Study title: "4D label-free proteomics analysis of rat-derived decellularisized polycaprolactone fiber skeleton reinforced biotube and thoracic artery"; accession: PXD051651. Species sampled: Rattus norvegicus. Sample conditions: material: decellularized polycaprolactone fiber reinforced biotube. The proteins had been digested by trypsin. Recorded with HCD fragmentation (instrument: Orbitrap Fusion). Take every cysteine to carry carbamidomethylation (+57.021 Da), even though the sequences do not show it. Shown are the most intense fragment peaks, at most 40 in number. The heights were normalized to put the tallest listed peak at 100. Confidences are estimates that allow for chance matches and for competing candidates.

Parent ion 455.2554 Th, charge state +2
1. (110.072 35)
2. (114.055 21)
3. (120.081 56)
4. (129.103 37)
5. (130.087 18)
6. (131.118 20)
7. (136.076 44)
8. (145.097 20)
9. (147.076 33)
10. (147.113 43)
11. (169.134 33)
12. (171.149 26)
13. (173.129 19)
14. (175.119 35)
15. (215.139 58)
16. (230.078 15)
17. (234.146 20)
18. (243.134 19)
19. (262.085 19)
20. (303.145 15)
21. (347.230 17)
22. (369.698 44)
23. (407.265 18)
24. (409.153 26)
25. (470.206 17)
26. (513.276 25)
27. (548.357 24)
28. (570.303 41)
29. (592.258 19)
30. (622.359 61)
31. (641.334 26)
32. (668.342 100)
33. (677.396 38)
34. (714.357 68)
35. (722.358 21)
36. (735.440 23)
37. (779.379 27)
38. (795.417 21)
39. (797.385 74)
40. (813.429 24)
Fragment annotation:
* 147.11 = y1 +K
* 234.15 = y2 +S
* 347.23 = y3 +I
* 622.36 = y5 +FQ
* 735.44 = y6 +L
* 129.10 = y1-H2O
* 130.09 = y1-NH3
* 147.08 = a2
* 120.08 = imm F
Likeliest peptide: SSLFQISK, 50% or SSIFQISK, 50%